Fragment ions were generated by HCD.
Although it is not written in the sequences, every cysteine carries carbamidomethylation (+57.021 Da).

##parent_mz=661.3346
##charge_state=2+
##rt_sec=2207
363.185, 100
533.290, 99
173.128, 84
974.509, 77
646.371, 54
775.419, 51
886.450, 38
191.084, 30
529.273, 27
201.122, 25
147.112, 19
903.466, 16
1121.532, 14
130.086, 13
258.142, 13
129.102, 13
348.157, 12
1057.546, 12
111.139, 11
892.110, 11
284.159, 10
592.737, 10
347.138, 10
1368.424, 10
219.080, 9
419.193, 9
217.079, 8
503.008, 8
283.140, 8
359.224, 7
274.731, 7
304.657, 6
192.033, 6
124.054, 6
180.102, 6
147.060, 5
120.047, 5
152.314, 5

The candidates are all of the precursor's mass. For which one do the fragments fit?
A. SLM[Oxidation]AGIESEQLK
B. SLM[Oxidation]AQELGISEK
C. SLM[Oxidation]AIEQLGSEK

SLM[Oxidation]AQELGISEK, choice B. Count of matched b and y ions: 7 for A, 11 for B and 9 for C.

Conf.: confident, 99%
Fragment matches:
  129.102 y1-H2O+
  130.086 y1-NH3+
  147.112 y1+
  173.128 a2+
  191.084 int M[Oxidation]A-CO
  201.122 b2+
  217.079 int SE
  219.080 int M[Oxidation]A
  258.142 y2-H2O+
  284.159 b3-CH4SO+
  347.138 int M[Oxidation]AQ
  348.157 b3+
  363.185 y3+
  419.193 b4+
  533.290 y5+
  646.371 y6+
  775.419 y7+
  886.450 y8-NH3+
  903.466 y8+
  974.509 y9+
  1057.546 y10-CH4SO+
  1121.532 y10+